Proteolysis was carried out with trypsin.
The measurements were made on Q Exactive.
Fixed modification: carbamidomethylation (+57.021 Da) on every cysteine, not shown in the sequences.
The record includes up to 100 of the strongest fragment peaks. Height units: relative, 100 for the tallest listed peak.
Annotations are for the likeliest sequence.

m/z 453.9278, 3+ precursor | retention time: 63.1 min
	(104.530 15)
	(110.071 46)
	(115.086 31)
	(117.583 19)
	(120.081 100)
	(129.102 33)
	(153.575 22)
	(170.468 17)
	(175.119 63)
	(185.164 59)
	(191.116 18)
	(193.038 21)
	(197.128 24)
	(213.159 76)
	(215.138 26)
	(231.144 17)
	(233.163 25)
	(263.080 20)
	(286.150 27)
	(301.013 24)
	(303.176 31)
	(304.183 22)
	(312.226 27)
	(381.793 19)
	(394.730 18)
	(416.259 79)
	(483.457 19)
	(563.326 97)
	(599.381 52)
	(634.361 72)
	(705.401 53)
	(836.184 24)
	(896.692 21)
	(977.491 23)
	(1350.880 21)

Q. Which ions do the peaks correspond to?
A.
120.081 immonium F
175.119 y1
185.164 a2
213.159 b2
286.150 y2-NH3
303.176 y2
312.226 b3
416.259 y3
563.326 y4
634.361 y5
705.401 y6

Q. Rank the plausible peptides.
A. VLVAGSGAAAFLQR (confident, 99%)

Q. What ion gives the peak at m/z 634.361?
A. That peak, m/z 634.361, is y5: the last 5 residues (AFLQR), charge 1+.